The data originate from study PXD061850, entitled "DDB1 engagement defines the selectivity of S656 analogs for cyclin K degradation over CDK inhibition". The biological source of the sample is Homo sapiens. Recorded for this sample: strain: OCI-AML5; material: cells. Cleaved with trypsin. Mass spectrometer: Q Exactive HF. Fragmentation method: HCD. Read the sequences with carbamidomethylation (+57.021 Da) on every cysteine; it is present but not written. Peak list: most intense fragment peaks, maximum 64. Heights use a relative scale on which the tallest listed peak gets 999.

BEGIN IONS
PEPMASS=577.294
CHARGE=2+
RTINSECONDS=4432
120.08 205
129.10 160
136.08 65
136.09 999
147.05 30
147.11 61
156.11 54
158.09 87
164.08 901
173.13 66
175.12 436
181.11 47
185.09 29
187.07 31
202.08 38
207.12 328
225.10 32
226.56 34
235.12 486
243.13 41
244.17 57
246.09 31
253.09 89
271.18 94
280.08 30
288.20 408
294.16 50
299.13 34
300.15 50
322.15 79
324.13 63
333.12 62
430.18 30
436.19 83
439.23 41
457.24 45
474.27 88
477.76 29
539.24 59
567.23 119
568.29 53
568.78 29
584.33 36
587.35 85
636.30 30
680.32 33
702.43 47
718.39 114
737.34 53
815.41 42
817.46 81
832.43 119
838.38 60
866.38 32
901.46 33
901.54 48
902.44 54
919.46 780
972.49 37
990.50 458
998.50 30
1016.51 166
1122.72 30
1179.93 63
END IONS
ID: (+26.02)-HASNMLGELR [0.80]
Marked peaks: a1 = 136.09 | b1 = 164.08 | y8 = 919.46 | b2 = 235.12 | y9 = 990.50 | y1 = 175.12 | y2 = 288.20 | a2 = 207.12 | b5 = 567.23 | y7 = 832.43 | y6 = 718.39 | y2-NH3 = 271.18 | y4 = 474.27 | y1-NH3 = 158.09 | y5 = 587.35 | b4 = 436.19 | b3 = 322.15 | internal SNM = 333.12 | a8 = 838.38 | a5 = 539.24 | y8-NH3 = 902.44 | b7 = 737.34 | precursor-H2O++ = 568.29 | internal LGE = 300.15 | a3 = 294.16 | y4-NH3 = 457.24 | y7-NH3 = 815.41 | internal EL = 243.13 | internal SN = 202.08 | y9-H2O = 972.49 | y8-H2O = 901.46 | b6 = 680.32 | b8 = 866.38 | internal GE = 187.07 | internal NM = 246.09 | precursor-NH3++ = 568.78